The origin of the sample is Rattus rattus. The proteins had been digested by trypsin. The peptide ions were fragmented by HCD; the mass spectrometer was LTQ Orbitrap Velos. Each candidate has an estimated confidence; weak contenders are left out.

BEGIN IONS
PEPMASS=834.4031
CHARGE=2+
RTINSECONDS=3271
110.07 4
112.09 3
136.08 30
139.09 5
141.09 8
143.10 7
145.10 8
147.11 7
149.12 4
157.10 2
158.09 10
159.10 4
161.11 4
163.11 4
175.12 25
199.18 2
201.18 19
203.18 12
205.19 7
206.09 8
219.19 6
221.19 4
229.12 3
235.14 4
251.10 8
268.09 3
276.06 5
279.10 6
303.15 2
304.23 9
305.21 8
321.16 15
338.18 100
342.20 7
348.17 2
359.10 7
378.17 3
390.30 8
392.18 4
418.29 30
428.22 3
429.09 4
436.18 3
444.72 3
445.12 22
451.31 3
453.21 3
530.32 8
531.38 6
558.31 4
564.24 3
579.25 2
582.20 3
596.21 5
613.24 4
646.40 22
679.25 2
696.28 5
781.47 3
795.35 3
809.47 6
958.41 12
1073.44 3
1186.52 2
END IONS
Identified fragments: y1 +R at 175.12, y2 +Y at 338.18, y3 +D at 453.21, y4 +C[+57.0215] at 613.24, b1 +[+304.2054]-L at 418.29, b2 +L at 531.38, b3 +D at 646.40, b4 +Y at 809.47, y1-NH3 at 158.09, y2-NH3 at 321.16, y3-NH3 at 436.18, y4-NH3 at 596.21, y5-CH4SO at 696.28, y6-CH4SO at 795.35, y7-CH4SO at 958.41, y8-CH4SO at 1073.44, y9-CH4SO at 1186.52, a1 at 390.30, a4 at 781.47, internal LD at 229.12, internal DY-CO at 251.10, internal C[+57.0215]D at 276.06, internal DY at 279.10, internal DYV at 378.17, internal LDY at 392.18, imm(R-NH3) at 112.09, imm(Y) at 136.08, cleaved tag at 305.21
Matches:
1. [+304.2054]-LLDYVM[+15.9949]C[+57.0215]DYR: 99%
Modifications: an iTRAQ 8-plex tag on the N-terminus, oxidation on M6 and carbamidomethylation on C7
Elemental formula: C66[13C]7H114N17[15N]O22S2
Error: -5.1 ppm
Matched intensity: 62%
Measured neutral mass: 1666.792 Da
Order taken from the database: V5-M6